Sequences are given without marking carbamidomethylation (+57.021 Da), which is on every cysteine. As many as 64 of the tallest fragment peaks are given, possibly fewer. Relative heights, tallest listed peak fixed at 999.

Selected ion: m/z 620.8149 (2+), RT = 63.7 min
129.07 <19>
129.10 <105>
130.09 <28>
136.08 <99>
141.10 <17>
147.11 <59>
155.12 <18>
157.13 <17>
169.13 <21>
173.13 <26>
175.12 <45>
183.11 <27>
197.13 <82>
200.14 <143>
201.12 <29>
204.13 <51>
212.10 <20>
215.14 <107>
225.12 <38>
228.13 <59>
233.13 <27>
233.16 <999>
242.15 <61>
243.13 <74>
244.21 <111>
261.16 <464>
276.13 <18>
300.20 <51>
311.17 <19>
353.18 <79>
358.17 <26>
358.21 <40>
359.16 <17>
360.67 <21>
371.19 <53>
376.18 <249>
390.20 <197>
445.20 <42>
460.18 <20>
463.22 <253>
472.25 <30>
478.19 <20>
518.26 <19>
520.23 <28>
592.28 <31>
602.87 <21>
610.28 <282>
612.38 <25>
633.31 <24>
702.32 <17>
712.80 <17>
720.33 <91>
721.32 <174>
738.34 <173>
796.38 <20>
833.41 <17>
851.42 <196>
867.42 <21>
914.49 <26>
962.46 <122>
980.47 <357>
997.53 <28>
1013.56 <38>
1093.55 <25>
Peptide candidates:
1. FIEIQFSN(+0.98)GGK 70%
Fragment matches:
* 129.10 = y1-H2O
* 130.09 = y1-NH3
* 147.11 = y1
* 204.13 = y2
* 215.14 = IE-CO internal
* 225.12 = IE-H2O internal
* 233.16 = a2
* 242.15 = IQ internal
* 243.13 = IE internal
* 261.16 = b2
* 276.13 = QF internal
* 353.18 = EIQ-H2O internal
* 358.17 = y4-H2O
* 359.16 = y4-NH3
* 360.67 = y7-H2O++
* 371.19 = EIQ internal
* 376.18 = y4
* 390.20 = b3
* 445.20 = y5-H2O
* 463.22 = y5
* 478.19 = QFSN(+0.98) internal
* 518.26 = EIQF internal
* 592.28 = y6-H2O
* 610.28 = y6
* 720.33 = y7-H2O
* 721.32 = y7-NH3
* 738.34 = y7
* 833.41 = y8-H2O
* 851.42 = y8
* 962.46 = b8-H2O
* 980.47 = b8
* 1093.55 = y10

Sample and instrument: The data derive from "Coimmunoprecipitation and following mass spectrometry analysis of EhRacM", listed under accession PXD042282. The analysed material came from Entamoeba histolytica HM-1:IMSS. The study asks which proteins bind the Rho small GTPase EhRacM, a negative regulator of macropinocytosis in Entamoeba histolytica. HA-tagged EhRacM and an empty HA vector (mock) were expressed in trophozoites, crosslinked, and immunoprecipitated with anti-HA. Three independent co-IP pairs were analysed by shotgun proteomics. Sample conditions: strain: HM-1:IMSS; material: trophozoites; genotype: HA-EhRacM overexpression; treatment: DSP crosslinking; medium: BIS medium; extract: anti-HA co-immunoprecipitation eluate. Protease: trypsin. Measured on Orbitrap Fusion Lumos.